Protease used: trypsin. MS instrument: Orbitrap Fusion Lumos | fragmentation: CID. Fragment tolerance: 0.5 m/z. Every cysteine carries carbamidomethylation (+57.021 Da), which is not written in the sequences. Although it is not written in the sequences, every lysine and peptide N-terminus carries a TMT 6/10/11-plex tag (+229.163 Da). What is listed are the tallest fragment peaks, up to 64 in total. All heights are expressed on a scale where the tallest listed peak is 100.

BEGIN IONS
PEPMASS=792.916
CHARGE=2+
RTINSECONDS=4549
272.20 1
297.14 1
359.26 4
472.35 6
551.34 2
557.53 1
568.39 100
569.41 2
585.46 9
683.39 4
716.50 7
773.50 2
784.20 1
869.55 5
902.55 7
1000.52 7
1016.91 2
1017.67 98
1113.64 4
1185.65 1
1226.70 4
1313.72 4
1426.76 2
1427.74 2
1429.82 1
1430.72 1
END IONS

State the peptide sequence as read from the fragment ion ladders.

Precursor at m/z 792.916 and 2+, hence neutral mass 1583.817 Da.

y series (read from the C-terminus; start 19.018, water plus a proton):
y2 272.20: +253.18 = a gap that fits P + R (order open)
y(n) 568.39: +296.19 = a gap of unknown composition
y(n) 683.39: +115.00 = D
y(n) 869.55: +186.16 = a gap that fits W, or A + D, or E + G, or S + V (order open)
y(n) 1000.52: +130.97 = M
y(n) 1113.64: +113.12 = L/I
y(n) 1226.70: +113.06 = L/I
Remaining mass between the last y ion and MH+: 358.12 = E with the terminal +229.16

b series, read from the N-terminus, beginning at a proton (1.007):
b1 359.26: +358.25 = E with the terminal +229.16
b2 472.35: +113.09 = L/I
b3 585.46: +113.11 = L/I
b4 716.50: +131.04 = M
b5 773.50: +57.00 = G
b6 902.55: +129.05 = E
b7 1017.67: +115.12 = D
b9 1185.65: +167.98 = a gap that fits A + P (order open)
b10 1313.72: +128.07 = Q
Delta (MH+ - H2O - last b): 253.09 = a gap that fits P + R (order open)

These steps get as far as ELLMGED[gap 167.98]Q[gap 253.18], leaving the gaps open. L = Leu or Ile.

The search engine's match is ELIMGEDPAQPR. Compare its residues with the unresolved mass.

167.98 Da is PA, whose residues add up to 168.090.
253.18 Da is PR, whose residues add up to 253.154.
Calculated mass 1583.818 Da; observed 1583.817 Da.

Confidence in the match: 0.99
Peak identities: 272.20 -> y2 | 359.26 -> b1 | 472.35 -> b2 | 551.34 -> y5-NH3 | 568.39 -> y5 | 569.41 -> y5 M+1 | 585.46 -> b3 | 683.39 -> y6 | 716.50 -> b4 | 773.50 -> b5 | 869.55 -> y8 | 902.55 -> b6 | 1000.52 -> y9 | 1017.67 -> b7 | 1113.64 -> y10 | 1185.65 -> b9 | 1226.70 -> y11 | 1313.72 -> b10